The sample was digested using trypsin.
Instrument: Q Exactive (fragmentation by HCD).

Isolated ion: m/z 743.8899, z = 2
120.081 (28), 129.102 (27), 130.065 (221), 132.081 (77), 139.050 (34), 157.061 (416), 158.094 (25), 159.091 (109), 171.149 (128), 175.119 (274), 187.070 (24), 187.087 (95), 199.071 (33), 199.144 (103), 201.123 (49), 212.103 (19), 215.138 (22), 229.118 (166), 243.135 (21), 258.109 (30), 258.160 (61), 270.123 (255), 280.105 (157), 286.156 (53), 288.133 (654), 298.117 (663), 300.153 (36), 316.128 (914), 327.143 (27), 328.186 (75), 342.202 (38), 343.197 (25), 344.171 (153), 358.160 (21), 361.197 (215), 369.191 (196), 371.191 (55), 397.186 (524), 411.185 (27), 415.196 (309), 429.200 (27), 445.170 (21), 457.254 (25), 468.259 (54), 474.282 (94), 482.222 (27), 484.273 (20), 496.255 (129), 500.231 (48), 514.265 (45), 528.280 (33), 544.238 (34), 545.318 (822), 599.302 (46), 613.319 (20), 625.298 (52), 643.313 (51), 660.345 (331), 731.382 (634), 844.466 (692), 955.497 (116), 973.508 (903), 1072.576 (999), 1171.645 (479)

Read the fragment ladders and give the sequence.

The uncharged mass of the precursor at m/z 743.8899 (2+) is 1485.765 Da.

We read the y series from the C-terminus, starting from water plus a proton (19.018):
y1 175.119: +156.101 = R
y2 361.197: +186.078 = W
y3 474.282: +113.085 = L/I
y4 545.318: +71.036 = A
y5 660.345: +115.027 = D
y6 731.382: +71.037 = A
y7 844.466: +113.084 = L/I
y8 973.508: +129.042 = E
y9 1072.576: +99.068 = V
y10 1171.645: +99.069 = V
From the last y ion up to MH+: 315.13 = possibly E + W (order not shown)

The b series is read from the N-terminus and starts from a proton (1.007):
b2 316.128: +315.121 = possibly E + W (order not shown)
b3 415.196: +99.068 = V
b4 514.265: +99.069 = V
b5 643.313: +129.048 = E

Partial sequence: <315.121>VVELADALWR. Mass does not tell L from I, so L stands for either.

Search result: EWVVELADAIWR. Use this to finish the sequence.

315.121: EW, 315.122 by calculation
The peptide's calculated mass is 1485.762 Da.

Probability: 0.99
Matched peaks:
y_1-NH3 158.094
imm(W) 159.091
VV-CO internal 171.149
y_1 175.119
AD internal 187.070
VV internal 199.144
VE-CO internal 201.123
EL-CO internal 215.138
VE internal 229.118
EL internal 243.135
ADA internal 258.109
WV-CO internal 258.160
WV internal 286.156
a_2 288.133
b_2-H2O 298.117
LAD internal 300.153
b_2 316.128
VVE internal 328.186
VEL internal 342.202
y_2-NH3 344.171
y_2 361.197
LADA internal 371.191
b_3-H2O 397.186
b_3 415.196
ELAD internal 429.200
y_3-NH3 457.254
y_3 474.282
b_4-H2O 496.255
b_4 514.265
y_9-NH3++ 528.280
y_4 545.318
b_5-H2O 625.298
b_5 643.313
y_5 660.345
y_6 731.382
y_7 844.466
y_8-H2O 955.497
y_8 973.508
y_9 1072.576
y_10 1171.645